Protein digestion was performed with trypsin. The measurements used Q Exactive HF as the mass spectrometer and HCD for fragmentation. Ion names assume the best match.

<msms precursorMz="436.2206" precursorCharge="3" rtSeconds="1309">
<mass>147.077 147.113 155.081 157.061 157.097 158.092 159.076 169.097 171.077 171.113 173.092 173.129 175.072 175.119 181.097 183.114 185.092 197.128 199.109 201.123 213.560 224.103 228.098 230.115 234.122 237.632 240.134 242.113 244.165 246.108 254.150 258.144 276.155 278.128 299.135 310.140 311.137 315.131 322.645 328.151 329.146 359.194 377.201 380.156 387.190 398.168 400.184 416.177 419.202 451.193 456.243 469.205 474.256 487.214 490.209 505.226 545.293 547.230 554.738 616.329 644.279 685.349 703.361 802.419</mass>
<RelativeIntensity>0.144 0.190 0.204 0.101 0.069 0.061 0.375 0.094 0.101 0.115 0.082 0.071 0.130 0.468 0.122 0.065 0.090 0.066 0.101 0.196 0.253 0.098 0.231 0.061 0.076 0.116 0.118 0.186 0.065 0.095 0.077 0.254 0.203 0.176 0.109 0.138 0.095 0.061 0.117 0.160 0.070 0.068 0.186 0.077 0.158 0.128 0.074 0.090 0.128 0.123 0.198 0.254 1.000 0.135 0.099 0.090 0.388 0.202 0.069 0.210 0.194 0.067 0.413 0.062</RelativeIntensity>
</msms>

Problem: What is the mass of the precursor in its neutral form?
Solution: That works out to 1305.640 Da: (m/z − 1.00728) × 3.

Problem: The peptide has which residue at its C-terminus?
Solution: K, lysine.

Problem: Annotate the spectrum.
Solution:
147.113: y(1)+ +K
276.155: y(2)+ +E
377.201: y(3)+ +T
474.256: y(4)+ +P
237.632: y(4)++
545.293: y(5)+ +A
616.329: y(6)+ +A
703.361: y(7)+ +S
175.072: b(2)+ +SS
246.108: b(3)+ +A
505.226: b(6)+ +STA
258.144: y(2)-H2O+
359.194: y(3)-H2O+
456.243: y(4)-H2O+
685.349: y(7)-H2O+
157.061: b(2)-H2O+
228.098: b(3)-H2O+
315.131: b(4)-H2O+
416.177: b(5)-H2O+
487.214: b(6)-H2O+
147.077: a(2)+
155.081: internal TA-H2O
159.076: internal SA
169.097: internal AP
171.113: internal AV
173.092: internal TA
181.097: internal PT-H2O
199.109: internal PT
230.115: internal SAA
240.134: internal AAP
310.140: internal PTE-H2O
328.151: internal PTE

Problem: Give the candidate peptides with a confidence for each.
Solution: SSASTAVSAAPTEK
Confidence: almost certain, 99%
Competing matches: none in contention

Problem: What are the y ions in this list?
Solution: y1, y2, y3, y4, y5, y6 and y7.

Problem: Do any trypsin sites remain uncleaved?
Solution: There are none.

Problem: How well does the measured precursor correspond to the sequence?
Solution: The m/z calculates to 436.2210, so the error is -1.0 ppm.

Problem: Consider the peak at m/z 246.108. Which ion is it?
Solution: m/z 246.108 is due to b(3)+, that is, the first 3 residues (SSA), charge 1+.